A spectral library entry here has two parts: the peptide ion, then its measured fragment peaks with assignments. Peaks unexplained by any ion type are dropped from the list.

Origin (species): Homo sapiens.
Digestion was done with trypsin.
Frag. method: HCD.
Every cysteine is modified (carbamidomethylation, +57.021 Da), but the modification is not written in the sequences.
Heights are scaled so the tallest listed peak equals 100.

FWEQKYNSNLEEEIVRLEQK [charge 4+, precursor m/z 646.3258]
120.081,100 Imm-F
129.102,52 y1-H2O
130.086,11 y1-NH3
136.075,10 Imm-Y
147.113,9 y1
159.091,20 Imm-W
257.160,11 y2-H2O
258.144,26 y2-NH3
275.169,20 y2
306.159,63 a2
334.154,40 b2
572.320,10 y9++
627.839,9 y10-H2O++
636.845,11 y10++
693.379,9 y11++
772.464,22 y6
793.916,21 y13++
850.937,27 y14++
885.543,10 y7
932.477,31 y15++
996.530,19 y16++
1014.601,10 y8
1143.625,10 y9
Certainty: secure, 99%

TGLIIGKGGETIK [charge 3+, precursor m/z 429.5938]
102.055,10 Imm-E
129.102,100 y1-H2O
130.086,29 y1-NH3
131.081,22 a2
147.113,41 y1
159.076,35 b2
260.196,12 y2
272.159,21 b3
284.196,20 internal-GLI
395.226,24 y8++
451.768,40 y9++
508.310,24 y10++
564.852,11 y11++
593.363,19 y12++
604.329,33 y6
789.445,52 y8
902.529,22 y9
Certainty: secure, 99%